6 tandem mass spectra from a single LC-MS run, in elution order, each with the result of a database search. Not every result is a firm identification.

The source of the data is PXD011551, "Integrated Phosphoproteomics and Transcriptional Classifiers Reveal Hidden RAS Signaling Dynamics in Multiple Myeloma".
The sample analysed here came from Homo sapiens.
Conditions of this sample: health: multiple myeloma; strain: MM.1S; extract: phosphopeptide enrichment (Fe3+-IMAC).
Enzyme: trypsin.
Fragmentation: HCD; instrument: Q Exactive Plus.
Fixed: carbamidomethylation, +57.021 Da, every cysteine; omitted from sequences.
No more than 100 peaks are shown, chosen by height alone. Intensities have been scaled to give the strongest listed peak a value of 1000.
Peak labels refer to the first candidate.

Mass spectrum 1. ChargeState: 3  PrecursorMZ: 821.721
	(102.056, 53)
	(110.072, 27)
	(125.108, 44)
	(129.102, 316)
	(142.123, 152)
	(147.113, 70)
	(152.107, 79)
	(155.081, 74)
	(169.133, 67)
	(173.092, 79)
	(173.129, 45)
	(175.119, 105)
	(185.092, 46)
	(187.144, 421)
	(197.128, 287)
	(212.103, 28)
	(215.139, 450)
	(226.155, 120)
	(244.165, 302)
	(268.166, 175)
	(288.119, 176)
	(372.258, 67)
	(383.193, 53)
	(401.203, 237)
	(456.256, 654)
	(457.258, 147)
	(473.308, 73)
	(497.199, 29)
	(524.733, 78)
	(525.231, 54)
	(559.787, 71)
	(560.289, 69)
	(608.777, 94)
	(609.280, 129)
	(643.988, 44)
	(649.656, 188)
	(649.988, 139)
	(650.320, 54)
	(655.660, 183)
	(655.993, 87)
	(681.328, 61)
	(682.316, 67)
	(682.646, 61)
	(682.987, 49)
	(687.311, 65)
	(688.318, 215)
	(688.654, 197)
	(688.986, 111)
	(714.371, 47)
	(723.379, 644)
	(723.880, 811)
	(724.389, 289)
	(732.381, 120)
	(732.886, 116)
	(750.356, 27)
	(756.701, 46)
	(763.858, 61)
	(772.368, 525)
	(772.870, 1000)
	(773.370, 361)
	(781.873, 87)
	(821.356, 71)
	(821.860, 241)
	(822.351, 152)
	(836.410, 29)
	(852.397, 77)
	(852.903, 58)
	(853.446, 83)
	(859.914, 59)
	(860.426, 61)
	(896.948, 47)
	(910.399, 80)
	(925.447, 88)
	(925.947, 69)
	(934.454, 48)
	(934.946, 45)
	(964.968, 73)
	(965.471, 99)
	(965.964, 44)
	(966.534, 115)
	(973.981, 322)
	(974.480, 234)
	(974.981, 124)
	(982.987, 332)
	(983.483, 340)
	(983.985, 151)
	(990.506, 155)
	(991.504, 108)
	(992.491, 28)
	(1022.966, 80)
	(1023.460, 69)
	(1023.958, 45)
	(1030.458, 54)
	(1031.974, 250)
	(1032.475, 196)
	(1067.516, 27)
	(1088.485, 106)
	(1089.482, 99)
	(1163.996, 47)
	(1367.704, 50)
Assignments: y1 147.113, y2 244.165, y3 372.258, y4 473.308, y7 853.446, y8 966.534, y19++ 1031.974, b2 215.139, b4 401.203, y1-H2O 129.102, y2-H2O 226.155, y18-H3PO4++ 934.454, y19-H3PO4++ 982.987, y19-H2O++ 1022.966, b2-H2O 197.128, b3-H2O 268.166, b4-H2O 383.193, a2 187.144, int(PGG) 212.103, int(TAD) 288.119, Imm-E 102.056, Imm-H 110.072, y19-H3PO4++ isotope 983.483, y19-H3PO4++ 2nd isotope 983.985, y19-H2O++ isotope 1023.460, y19-H2O++ 2nd isotope 1023.958, y19++ isotope 1032.475
Peptide candidates:
#1 LTADPGGSSET[Phospho]SSQVLENHTKPK: less likely
#2 LTADPGGSS[Phospho]ETSSQVLENHTKPK: less likely
#3 LTADPGGSSETSS[Phospho]QVLENHTKPK: less likely
#4 LTADPGGSSETS[Phospho]SQVLENHTKPK: less likely
Positional isomers that this scan does not fully resolve.
From protein: DNA repair protein complementing XP-C cells (XPC, Q01831); Organism: Homo sapiens

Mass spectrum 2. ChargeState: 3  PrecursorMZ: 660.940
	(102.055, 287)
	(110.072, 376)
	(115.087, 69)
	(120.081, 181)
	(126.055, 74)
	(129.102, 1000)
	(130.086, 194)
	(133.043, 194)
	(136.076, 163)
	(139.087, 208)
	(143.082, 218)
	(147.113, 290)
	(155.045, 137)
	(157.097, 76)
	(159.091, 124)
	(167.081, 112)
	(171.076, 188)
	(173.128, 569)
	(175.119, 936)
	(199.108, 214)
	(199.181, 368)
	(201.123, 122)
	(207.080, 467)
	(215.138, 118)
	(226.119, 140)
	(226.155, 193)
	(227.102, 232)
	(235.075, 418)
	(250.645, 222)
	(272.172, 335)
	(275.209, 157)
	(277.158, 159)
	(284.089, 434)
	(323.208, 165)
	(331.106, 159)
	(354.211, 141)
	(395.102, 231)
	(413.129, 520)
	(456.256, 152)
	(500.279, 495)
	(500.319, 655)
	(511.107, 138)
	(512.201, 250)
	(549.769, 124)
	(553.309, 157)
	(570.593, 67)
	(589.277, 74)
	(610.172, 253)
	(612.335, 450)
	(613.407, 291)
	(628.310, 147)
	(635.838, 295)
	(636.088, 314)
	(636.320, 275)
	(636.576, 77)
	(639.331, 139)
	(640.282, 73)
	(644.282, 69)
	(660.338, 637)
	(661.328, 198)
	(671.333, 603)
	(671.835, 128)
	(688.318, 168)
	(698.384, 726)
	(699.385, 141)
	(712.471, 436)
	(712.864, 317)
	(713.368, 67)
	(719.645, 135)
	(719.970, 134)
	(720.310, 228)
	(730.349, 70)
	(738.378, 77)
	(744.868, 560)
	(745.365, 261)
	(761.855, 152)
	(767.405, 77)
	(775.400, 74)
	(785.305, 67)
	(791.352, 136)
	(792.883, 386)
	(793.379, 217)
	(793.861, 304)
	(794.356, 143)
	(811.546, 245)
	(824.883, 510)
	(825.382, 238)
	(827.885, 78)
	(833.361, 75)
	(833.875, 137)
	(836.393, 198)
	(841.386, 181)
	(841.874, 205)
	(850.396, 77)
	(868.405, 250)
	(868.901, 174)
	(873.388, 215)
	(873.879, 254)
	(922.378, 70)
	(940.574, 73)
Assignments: y1 175.119, y4 500.279, y4++ 250.645, y6 698.384, y12++ 720.310, y13++ 793.861, y14++ 873.879, b2 235.075, b3 395.102, b6 785.305, y7-H3PO4 767.405, y10-H3PO4++ 549.769, y12-H3PO4++ 671.333, y12-CH4SO++ 688.318, y13-H3PO4++ 744.868, y13-CH4SO++ 761.855, y14-H3PO4++ 824.883, y14-CH4SO++ 841.874, y15-H3PO4++ 868.405, b2-CH4SO 171.076, b3-CH4SO 331.106, a2 207.080, Imm-F 120.081, Imm-C(cam) 133.043, y12-H3PO4++ isotope 671.835, y6 isotope 699.385, y13-H3PO4++ isotope 745.365, y14-H3PO4++ isotope 825.382, y15-H3PO4++ isotope 868.901
Peptide candidates:
#1 M[Oxidation]SCFSRPSM[Oxidation]S[Phospho]PTPLDR: highly likely
#2 M[Oxidation]SCFSRPS[Phospho]M[Oxidation]SPTPLDR: less likely
Positional isomers that this scan does not fully resolve.
PTMs: oxidation on M1, oxidation on M9 and phosphorylation on S10; Explained intensity: 36%; From protein: Serine/arginine repetitive matrix protein 2 (SRRM2, Q9UQ35); Organism: Homo sapiens

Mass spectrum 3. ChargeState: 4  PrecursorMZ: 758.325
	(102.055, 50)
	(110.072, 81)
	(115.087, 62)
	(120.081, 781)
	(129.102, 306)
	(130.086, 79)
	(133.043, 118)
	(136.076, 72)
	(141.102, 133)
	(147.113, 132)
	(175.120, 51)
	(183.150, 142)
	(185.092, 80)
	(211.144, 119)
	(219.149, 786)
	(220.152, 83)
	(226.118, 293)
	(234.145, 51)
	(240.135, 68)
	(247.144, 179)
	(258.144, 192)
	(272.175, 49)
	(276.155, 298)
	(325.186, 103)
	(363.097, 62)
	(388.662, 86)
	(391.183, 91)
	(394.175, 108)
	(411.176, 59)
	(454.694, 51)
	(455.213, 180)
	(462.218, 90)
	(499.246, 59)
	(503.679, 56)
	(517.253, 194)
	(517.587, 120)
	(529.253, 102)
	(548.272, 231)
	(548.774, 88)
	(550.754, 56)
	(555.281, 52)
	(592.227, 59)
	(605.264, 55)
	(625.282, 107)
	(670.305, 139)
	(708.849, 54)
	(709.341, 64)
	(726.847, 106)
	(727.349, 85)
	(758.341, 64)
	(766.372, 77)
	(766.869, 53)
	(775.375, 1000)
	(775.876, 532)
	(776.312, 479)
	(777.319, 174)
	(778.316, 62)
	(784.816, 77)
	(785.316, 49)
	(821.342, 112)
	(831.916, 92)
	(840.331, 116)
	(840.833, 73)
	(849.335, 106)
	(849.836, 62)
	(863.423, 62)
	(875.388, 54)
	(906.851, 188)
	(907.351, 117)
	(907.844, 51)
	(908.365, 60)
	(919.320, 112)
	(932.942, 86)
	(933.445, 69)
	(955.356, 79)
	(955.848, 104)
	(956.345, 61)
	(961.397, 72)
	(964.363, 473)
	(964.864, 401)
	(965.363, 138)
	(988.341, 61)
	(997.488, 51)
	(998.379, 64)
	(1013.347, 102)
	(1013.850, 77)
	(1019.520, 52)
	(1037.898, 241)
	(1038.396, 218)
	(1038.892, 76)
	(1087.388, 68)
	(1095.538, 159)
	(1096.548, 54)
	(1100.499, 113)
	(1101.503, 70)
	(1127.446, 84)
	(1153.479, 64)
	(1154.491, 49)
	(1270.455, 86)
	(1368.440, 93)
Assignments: y1 147.113, y2 234.145, y3 394.175, y9 1095.538, y9++ 548.272, y11++ 670.305, y12++ 726.847, y13++ 775.375, y13+++ 517.253, y14++ 831.916, y16++ 932.942, b7 919.320, b8++ 503.679, b11 1368.440, y1-H2O 129.102, y1-NH3 130.086, y6-H2O 709.341, y13-H2O++ 766.372, b5-H3PO4 605.264, b7-H3PO4 821.342, b7-H3PO4++ 411.176, b8-H2O 988.341, b8-H3PO4++ 454.694, b11-H3PO4 1270.455, int(DSC) 363.097, int(PLED) 455.213, Imm-E 102.055, Imm-H 110.072, Imm-C(cam) 133.043, Imm-Y 136.076, y13+++ isotope 517.587, y9++ isotope 548.774, y12++ isotope 727.349, y13-H2O++ isotope 766.869, y13++ isotope 775.876, y16++ isotope 933.445, y9 isotope 1096.548
Peptide candidates:
#1 RTYS[Phospho]DTDSCSDIPLEDPDRPVHCSK: about even
#2 RT[Phospho]YSDTDSCSDIPLEDPDRPVHCSK: less likely
#3 RTYSDT[Phospho]DSCSDIPLEDPDRPVHCSK: less likely
Positional isomers that this scan does not fully resolve.
From protein: Pleckstrin homology domain-containing family A member 3 (PLEKHA3, Q9HB20); Organism: Homo sapiens

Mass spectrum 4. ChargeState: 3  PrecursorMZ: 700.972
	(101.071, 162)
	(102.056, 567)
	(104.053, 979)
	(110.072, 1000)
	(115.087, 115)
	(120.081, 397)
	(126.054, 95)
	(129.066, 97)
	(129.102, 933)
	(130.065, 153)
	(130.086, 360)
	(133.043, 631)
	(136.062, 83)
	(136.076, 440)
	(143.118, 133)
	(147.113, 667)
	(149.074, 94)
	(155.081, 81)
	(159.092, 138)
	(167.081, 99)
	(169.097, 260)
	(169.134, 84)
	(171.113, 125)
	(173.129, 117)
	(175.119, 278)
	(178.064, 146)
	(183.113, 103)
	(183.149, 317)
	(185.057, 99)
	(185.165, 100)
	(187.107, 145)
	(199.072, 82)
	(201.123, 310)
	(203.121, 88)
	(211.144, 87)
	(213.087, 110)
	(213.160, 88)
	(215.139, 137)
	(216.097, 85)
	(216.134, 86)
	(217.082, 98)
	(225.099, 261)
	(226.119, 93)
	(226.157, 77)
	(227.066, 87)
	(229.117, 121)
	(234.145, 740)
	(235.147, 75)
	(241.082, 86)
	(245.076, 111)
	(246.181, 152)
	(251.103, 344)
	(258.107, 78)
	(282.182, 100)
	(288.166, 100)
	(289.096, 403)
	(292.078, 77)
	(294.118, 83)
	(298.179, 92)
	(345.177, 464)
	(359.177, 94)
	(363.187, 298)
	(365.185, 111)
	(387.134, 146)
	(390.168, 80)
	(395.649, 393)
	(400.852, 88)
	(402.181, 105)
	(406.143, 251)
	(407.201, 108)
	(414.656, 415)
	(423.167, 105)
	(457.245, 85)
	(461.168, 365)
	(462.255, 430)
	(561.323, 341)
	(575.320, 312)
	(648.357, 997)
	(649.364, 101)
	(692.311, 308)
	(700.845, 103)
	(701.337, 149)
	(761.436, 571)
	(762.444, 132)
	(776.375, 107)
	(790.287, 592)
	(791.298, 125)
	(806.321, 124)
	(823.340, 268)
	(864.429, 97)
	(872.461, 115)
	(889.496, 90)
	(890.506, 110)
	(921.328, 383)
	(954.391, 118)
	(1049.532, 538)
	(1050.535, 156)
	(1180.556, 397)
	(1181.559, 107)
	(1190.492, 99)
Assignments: y1 147.113, y2 234.145, y3 363.187, y4 462.255, y5 561.323, y6 648.357, y7 761.436, y8 889.496, y9 1049.532, y10 1180.556, b2 225.099, b7 790.287, b7++ 395.649, b8 921.328, b8++ 461.168, y1-H2O 129.102, y1-NH3 130.086, y2-H2O 216.134, y3-H2O 345.177, y8-NH3 872.461, b3-H3PO4 294.118, b4-H3PO4 407.201, b7-H3PO4 692.311, b7-NH3++ 387.134, b8-H3PO4 823.340, b9-H3PO4 954.391, int(LG-CO) 143.118, int(SV-H2O) 169.097, int(LG) 171.113, int(LS-CO) 173.129, int(LS-H2O) 183.113, int(SV) 187.107, int(ES-H2O) 199.072, int(LS) 201.123, int(ES) 217.082, int(VE) 229.117, int(CQ) 289.096, int(MC) 292.078, int(CQL) 402.181, Imm-Q 101.071, Imm-E 102.056, Imm-M 104.053, Imm-H 110.072, Imm-C(cam) 133.043, y2 isotope 235.147, y6 isotope 649.364, y7 isotope 762.444, y9 isotope 1050.535, y10 isotope 1181.559
Peptide candidates:
#1 SHS[Phospho]LGNNMMCQLSVVESK: highly likely
PTMs: phosphorylation on S3; Explained intensity: 69%; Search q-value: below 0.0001; From protein: Ras-specific guanine nucleotide-releasing factor RalGPS1 (RALGPS1, Q5JS13); Organism: Homo sapiens

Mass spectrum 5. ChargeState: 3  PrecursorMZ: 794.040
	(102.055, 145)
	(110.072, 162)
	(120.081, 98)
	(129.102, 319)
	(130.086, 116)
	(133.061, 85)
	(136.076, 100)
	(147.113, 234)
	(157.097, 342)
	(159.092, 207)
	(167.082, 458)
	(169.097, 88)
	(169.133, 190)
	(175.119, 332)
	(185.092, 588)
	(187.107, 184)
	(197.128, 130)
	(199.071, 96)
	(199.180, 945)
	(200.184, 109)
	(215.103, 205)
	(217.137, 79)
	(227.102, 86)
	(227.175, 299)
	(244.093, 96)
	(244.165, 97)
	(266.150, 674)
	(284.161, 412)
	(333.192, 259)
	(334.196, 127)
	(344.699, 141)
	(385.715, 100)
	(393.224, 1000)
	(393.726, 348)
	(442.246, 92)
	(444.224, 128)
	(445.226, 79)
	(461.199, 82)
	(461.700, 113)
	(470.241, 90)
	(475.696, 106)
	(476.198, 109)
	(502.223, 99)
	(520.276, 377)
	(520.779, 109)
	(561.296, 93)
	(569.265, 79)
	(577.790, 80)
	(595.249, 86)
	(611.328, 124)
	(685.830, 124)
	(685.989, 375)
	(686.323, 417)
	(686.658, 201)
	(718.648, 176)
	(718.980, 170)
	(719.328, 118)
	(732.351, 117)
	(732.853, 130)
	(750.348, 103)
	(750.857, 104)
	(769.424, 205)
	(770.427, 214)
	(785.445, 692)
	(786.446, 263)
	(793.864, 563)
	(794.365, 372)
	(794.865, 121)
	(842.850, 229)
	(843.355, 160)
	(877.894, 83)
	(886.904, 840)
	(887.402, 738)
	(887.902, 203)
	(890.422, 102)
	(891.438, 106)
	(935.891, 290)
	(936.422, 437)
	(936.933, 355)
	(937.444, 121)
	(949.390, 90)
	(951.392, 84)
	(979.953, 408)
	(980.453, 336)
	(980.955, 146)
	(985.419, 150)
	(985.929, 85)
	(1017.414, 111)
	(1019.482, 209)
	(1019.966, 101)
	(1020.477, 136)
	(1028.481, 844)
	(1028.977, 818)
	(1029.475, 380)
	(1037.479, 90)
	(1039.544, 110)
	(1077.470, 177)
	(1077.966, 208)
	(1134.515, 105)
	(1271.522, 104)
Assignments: y1 175.119, y5++ 344.699, y6 785.445, y6++ 393.224, y10++ 569.265, y15++ 842.850, y16++ 935.891, y17++ 985.419, y19++ 1077.470, y19+++ 718.648, b2 227.175, y10-H3PO4 1039.544, y10-H3PO4++ 520.276, y11-H3PO4++ 577.790, y13-H3PO4++ 685.830, y14-H3PO4++ 750.348, y16-H3PO4++ 886.904, y18-H3PO4++ 979.953, y19-H3PO4++ 1028.481, a2 199.180, int(PS-CO) 157.097, int(PS-H2O) 167.082, int(SV-H2O) 169.097, int(PS) 185.092, int(SV) 187.107, int(DGA) 244.093, int(PSV-H2O) 266.150, int(PSV) 284.161, int(PSVW) 470.241, int(PPPYR) 611.328, Imm-E 102.055, Imm-Y 136.076, Imm-W 159.092, a2 isotope 200.184, y6++ isotope 393.726, y10-H3PO4++ isotope 520.779, y19+++ isotope 718.980, y6 isotope 786.446, y15++ isotope 843.355, y16-H3PO4++ isotope 887.402, y16-H3PO4++ 2nd isotope 887.902, y18-H3PO4++ isotope 980.453, y18-H3PO4++ 2nd isotope 980.955, y17++ isotope 985.929, y19-H3PO4++ isotope 1028.977, y19-H3PO4++ 2nd isotope 1029.475, y19++ isotope 1077.966
Peptide candidates:
#1 LLPSVWSESEDGAGS[Phospho]PPPYRR: almost certain
PTMs: phosphorylation on S15; Explained intensity: 64%; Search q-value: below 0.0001; From protein: Methyl-CpG-binding domain protein 1 (MBD1, Q9UIS9); Organism: Homo sapiens

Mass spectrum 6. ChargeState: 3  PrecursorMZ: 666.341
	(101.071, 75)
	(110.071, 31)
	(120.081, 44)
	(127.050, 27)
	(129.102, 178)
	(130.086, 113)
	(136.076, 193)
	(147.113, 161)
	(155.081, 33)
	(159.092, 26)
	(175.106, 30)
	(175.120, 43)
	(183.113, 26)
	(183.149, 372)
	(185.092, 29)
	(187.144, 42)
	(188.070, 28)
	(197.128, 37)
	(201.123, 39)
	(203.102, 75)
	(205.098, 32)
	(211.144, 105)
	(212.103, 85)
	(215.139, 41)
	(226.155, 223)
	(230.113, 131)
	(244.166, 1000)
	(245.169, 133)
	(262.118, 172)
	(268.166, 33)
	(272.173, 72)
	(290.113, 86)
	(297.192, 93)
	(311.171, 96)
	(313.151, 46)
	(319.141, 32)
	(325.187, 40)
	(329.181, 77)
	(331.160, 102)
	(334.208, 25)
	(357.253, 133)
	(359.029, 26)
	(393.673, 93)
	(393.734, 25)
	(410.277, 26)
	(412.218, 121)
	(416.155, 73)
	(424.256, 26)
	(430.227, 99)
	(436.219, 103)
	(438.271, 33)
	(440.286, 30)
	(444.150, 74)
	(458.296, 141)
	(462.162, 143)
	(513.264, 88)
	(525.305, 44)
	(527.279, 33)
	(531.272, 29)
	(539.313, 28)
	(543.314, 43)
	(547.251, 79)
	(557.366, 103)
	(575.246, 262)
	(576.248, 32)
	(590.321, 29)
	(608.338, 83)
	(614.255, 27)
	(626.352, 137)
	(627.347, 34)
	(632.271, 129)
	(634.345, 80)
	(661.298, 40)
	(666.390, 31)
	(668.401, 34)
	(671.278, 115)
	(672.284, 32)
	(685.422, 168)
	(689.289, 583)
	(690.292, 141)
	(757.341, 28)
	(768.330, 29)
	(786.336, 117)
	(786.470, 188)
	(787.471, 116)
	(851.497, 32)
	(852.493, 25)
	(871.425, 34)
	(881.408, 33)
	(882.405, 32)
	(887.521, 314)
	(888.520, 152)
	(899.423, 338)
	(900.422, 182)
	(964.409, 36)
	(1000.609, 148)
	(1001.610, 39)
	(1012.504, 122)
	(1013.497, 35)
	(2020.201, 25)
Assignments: y1 147.113, y2 244.166, y3 357.253, y4 458.296, y5 557.366, y6 685.422, y7 786.470, y7++ 393.734, y8 887.521, y9 1000.609, y1-H2O 129.102, y1-NH3 130.086, y2-H2O 226.155, y4-H2O 440.286, y6-NH3 668.401, y6-H2O++ 334.208, b2-H3PO4 127.050, b3-H3PO4 290.113, b5-H3PO4 462.162, b6-H3PO4 575.246, b7-H3PO4 632.271, b8-H3PO4 689.289, b9-H3PO4 786.336, b10-H3PO4 899.423, b11-H3PO4 1012.504, int(GP) 155.081, int(TT-CO) 175.106, int(VT-H2O) 183.113, int(PI-CO) 183.149, int(TT-H2O) 185.092, int(IT-CO) 187.144, int(IT-H2O) 197.128, int(VT) 201.123, int(TT) 203.102, int(PI) 211.144, int(GGP) 212.103, int(IT) 215.139, int(TQ) 230.113, int(GPI) 268.166, int(TQV-H2O) 311.171, int(TTQ-H2O) 313.151, int(LGGP) 325.187, int(TQV) 329.181, int(TTQ) 331.160, int(TTQV) 430.227, Imm-Q 101.071, Imm-Y 136.076, y2 isotope 245.169, b6-H3PO4 isotope 576.248, b8-H3PO4 isotope 690.292, y7 isotope 787.471, y8 isotope 888.520, b10-H3PO4 isotope 900.422, y9 isotope 1001.610
Peptide candidates:
#1 GS[Phospho]YGDLGGPIITTQVTIPK: almost certain
PTMs: phosphorylation on S2; Explained intensity: 75%; From protein: Heterogeneous nuclear ribonucleoprotein K (HNRNPK, P61978); Organism: Homo sapiens